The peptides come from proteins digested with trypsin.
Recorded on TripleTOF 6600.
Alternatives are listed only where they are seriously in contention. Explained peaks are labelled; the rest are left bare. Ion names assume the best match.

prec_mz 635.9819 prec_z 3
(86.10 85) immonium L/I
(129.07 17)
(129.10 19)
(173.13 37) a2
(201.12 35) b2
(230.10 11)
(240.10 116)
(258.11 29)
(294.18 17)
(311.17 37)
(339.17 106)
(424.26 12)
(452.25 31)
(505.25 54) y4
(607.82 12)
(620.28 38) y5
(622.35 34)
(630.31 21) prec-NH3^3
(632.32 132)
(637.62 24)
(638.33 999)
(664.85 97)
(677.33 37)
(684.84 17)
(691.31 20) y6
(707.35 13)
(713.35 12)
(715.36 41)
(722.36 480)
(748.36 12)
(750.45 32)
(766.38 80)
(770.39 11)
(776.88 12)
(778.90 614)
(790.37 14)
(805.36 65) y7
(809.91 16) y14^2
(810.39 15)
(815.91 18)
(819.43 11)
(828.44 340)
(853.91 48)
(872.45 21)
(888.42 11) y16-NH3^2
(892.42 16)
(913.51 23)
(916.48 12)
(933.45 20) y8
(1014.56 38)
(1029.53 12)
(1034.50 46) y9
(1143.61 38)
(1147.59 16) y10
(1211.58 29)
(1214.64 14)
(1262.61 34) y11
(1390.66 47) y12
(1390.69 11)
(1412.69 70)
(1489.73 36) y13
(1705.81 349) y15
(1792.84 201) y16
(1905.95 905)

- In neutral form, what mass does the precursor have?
  1904.924 Da. Working: subtract the proton mass 1.00728 from the m/z, then multiply by 3.

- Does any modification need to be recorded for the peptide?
  No reportable modification.

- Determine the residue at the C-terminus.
  R, arginine.

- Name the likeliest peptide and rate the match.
  1. LSSEVQDITKNADGSWR, very high

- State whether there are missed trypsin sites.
  n = 1; after K10.

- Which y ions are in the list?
  y4, y5, y6, y7, y8, y9, y10, y11, y12, y13, y14, y15 and y16.

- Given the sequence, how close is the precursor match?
  Against the calculated m/z of 635.9815, the error is +0.6 ppm.